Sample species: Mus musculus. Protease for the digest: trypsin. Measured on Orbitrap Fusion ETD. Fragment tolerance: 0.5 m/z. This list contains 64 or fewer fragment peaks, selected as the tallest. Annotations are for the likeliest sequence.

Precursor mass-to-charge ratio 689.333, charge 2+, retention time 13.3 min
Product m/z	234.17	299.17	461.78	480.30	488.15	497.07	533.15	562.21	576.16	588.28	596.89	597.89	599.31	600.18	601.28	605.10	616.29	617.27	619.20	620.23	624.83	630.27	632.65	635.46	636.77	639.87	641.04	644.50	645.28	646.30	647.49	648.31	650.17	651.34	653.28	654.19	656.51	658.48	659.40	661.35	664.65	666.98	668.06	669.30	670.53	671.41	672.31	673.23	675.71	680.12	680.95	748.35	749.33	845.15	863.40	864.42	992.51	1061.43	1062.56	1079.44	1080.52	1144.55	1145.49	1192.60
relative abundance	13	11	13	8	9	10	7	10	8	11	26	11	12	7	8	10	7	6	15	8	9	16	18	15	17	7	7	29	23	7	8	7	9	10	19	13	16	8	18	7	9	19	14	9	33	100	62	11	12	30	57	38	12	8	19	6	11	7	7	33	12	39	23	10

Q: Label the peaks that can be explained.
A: y2 at 234.17; y5 at 562.21; y6 at 661.35; y7 at 748.35; y8 at 863.40; y9 at 992.51; y10 at 1079.44; y11 at 1192.60; y11^2+ at 596.89; b3 at 299.17; b6 at 630.27; b11 at 1144.55; b12^2+ at 616.29; y10-H2O at 1061.43; y10-NH3 at 1062.56; y7 13C at 749.33; y8 13C at 864.42; y10 13C at 1080.52; b11 13C at 1145.49

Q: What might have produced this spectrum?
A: NALSEDSVGRDSK
Certainty: very strong
Also possible: n/a

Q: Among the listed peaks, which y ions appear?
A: y2, y5, y6, y7, y8, y9, y10 and y11.

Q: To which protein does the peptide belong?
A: C5a anaphylatoxin chemotactic receptor 1 (C5ar1, P30993), residues 322 to 334.

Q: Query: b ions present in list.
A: b3, b6, b11 and b12.

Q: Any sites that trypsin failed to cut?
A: The enzyme failed to cut after R10, giving a count of 1.